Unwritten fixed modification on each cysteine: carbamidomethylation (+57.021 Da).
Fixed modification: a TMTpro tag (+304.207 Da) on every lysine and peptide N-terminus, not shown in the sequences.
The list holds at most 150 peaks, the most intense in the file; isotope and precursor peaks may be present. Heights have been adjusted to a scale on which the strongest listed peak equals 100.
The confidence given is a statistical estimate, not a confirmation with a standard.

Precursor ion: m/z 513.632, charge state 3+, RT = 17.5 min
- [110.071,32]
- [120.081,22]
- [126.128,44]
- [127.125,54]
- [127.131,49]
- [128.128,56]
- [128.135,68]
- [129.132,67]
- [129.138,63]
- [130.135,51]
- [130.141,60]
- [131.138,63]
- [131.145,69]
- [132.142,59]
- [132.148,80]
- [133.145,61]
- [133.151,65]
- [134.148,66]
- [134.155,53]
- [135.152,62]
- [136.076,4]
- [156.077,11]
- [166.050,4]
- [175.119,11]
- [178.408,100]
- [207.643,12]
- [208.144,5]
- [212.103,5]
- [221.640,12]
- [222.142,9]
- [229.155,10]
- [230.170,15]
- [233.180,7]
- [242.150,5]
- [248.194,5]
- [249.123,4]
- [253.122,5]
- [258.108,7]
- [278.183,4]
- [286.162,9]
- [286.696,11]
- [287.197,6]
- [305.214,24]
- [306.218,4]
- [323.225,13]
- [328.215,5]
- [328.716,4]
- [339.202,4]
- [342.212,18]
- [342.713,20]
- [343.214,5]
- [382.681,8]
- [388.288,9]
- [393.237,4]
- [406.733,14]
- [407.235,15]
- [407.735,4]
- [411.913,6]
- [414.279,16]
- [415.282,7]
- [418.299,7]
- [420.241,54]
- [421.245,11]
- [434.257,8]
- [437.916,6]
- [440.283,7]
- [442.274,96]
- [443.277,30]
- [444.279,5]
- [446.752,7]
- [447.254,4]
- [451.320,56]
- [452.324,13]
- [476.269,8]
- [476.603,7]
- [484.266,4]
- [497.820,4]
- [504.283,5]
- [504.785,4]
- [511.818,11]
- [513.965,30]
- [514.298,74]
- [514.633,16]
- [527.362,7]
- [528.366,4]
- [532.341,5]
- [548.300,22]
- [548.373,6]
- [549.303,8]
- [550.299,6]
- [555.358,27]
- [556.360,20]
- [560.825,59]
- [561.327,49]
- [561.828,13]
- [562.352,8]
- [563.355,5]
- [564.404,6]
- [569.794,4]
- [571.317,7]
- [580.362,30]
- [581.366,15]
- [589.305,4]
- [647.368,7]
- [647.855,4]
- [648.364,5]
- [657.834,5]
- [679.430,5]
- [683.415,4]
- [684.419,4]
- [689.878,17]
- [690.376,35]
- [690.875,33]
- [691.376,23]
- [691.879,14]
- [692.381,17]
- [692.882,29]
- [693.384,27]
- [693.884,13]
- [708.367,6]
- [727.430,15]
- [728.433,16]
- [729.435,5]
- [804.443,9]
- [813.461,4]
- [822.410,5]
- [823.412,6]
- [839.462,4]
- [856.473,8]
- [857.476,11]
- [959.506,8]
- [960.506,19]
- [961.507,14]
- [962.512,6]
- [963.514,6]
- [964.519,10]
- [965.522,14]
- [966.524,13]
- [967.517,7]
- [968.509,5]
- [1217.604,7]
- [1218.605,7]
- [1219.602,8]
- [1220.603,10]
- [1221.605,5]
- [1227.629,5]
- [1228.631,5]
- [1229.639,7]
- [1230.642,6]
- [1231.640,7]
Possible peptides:
* HIQEFEK (0.99)
PTMs: only the fixed ones | Molecular formula: C58[13C]14H113N13[15N]4O19 | Calculated monoisotopic mass: 1537.8750 Da | Share of listed intensity explained: 57% | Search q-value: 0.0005 | Source protein: RB1-inducible coiled-coil protein 1 (RB1CC1, Q8TDY2) | Species: Homo sapiens | Measured neutral mass: 1537.874 Da
Peak labels:
immonium H	110.071
immonium F	120.081
reporter ion	126.128
reporter ion	127.125
reporter ion	127.131
reporter ion	128.128
reporter ion	128.135
reporter ion	129.132
reporter ion	129.138
reporter ion	130.135
reporter ion	130.141
reporter ion	131.138
reporter ion	131.145
reporter ion	132.142
reporter ion	132.148
reporter ion	133.145
reporter ion	133.151
reporter ion	134.148
reporter ion	134.155
reporter ion	135.152
b1 2+	221.640
b2 2+	278.183
y4 3+	286.162
intact tag	305.214
intact tag isotope	306.218
b3 2+	342.212
b4 2+	406.733
b4 2+ isotope	407.235
b4 2+ 2nd isotope	407.735
a1	414.279
a1 isotope	415.282
b1	442.274
b1 isotope	443.277
b1 2nd isotope	444.279
y1	451.320
y1 isotope	452.324
a2	527.362
a2 isotope	528.366
b2	555.358
b2 isotope	556.360
y2-H2O	562.352
y2-H2O isotope	563.355
y2	580.362
y2 isotope	581.366
b3	683.415
y3	727.430
y4	856.473

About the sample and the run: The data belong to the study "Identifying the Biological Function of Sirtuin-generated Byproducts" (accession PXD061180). The sample under study is from Homo sapiens. Digestion enzyme: trypsin. Mass spectrometer Orbitrap Fusion Lumos, fragmentation HCD.